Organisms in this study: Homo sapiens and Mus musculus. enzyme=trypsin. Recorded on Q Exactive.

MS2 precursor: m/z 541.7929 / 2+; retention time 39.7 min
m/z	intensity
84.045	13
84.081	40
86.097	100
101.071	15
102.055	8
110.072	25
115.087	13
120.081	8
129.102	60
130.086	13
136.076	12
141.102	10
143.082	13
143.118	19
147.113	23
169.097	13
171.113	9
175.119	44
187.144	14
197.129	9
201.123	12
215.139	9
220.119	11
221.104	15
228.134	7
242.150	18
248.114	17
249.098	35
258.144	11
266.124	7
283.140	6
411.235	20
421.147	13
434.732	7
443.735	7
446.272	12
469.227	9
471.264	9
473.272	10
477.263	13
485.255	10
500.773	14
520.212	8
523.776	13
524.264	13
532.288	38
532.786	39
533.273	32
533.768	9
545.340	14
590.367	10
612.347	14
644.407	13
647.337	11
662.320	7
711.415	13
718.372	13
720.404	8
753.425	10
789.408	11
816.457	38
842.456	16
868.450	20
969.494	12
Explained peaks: imm(K-NH3) = 84.081 | imm(L/I) = 86.097 | imm(Y) = 136.076 | y1 = 175.119 | a2 = 187.144 | b2-H2O = 197.129 | b2 = 215.139 | y7^2 = 434.732 | y8^2 = 485.255 | prec-H2O^2 = 532.786 | prec-NH3^2 = 533.273 | y5 = 590.367 | y6 = 753.425 | y7 = 868.450 | y8 = 969.494
Ranking:
- ITDYSISKR [0.75]
Probable second peptide in the scan: AAVMVHQLSK/2 at m/z 542.30, with b2 = 143.082 | y1 = 147.113 | b3 = 242.150 | y5 = 612.347 | y6 = 711.415 | y7 = 842.456